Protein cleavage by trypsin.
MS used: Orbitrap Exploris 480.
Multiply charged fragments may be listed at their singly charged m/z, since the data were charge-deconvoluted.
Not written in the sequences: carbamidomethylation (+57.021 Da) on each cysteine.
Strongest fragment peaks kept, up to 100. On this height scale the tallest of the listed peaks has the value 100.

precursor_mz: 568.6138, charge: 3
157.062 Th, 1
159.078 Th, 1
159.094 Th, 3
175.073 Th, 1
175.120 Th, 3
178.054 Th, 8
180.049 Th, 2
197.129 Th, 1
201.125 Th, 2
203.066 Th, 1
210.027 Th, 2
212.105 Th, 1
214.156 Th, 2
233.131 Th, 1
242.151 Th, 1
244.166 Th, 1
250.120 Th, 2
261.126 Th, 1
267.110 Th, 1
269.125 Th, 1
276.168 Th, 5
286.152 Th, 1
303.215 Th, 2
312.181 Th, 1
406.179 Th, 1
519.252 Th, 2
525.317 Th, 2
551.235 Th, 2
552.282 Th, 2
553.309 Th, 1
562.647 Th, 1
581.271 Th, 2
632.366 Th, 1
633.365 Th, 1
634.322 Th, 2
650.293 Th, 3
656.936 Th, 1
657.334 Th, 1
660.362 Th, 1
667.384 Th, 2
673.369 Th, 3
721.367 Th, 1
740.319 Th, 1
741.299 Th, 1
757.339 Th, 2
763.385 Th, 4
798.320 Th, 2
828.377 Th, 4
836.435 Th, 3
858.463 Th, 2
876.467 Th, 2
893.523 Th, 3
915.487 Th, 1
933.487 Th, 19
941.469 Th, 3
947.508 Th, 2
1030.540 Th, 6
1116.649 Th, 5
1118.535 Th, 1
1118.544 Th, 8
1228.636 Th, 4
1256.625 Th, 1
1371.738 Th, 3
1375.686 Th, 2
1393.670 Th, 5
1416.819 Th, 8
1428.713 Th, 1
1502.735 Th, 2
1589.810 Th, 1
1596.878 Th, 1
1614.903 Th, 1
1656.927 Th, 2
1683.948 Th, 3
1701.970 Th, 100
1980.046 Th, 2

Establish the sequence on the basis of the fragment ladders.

The neutral mass calculated from the precursor m/z 568.6138 and charge 3+ is 1702.820 Da.

y series | from C-terminus | start H2O + H+ (19.018):
y1 175.120: +156.102 = R
y2 276.168: +101.048 = T
y4 519.252: +243.084 = a gap consistent with D + Q, or E + N, or G + W
y5 650.293: +131.041 = M
y6 763.385: +113.092 = L/I
y7 876.467: +113.082 = L/I
y8 947.508: +71.041 = A
y(n) 1256.625: +309.117 = a gap, not read here
y(n) 1393.670: +137.045 = H
y(n) 1589.810: +196.140 = a gap consistent with P + V
Subtract the last y ion from the whole peptide (MH+): 114.02 = N

The b-ion series, read from the N-terminus, with a start of 1.007 (one proton):
b2 212.105: +211.098 = a gap consistent with N + P
b(n) 757.339: +545.234 = a gap, not read here
b(n) 828.377: +71.038 = A
b(n) 941.469: +113.092 = L/I

From b 212.105, y 1589.810 and the neutral mass: 97.08 = P
From b 212.105, y 1393.670 and the neutral mass: 99.06 = V

Combined: NPVH[309.117]ALLM[243.084]TR. These steps give only the mass of each gap. Any L could be I.

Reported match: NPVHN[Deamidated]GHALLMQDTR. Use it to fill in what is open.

309.117 = N[Deamidated]GH (calculated 309.107)
243.084 = QD (calculated 243.086)
The peptide's calculated mass is 1702.821 Da.

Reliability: 0.95
Fragment assignments: 175.12 is y1+, 212.11 is b2+, 276.17 is y2+, 406.18 is b8-NH3++, 519.25 is y4+, 650.29 is y5+, 657.33 is b12++, 740.32 is b7-NH3+, 757.34 is b7+, 763.39 is y6+, 828.38 is b8+, 858.46 is y7-H2O+, 876.47 is y7+, 941.47 is b9+, 947.51 is y8+, 1256.63 is y11+, 1375.69 is y12-H2O+, 1393.67 is y12+, 1589.81 is y14+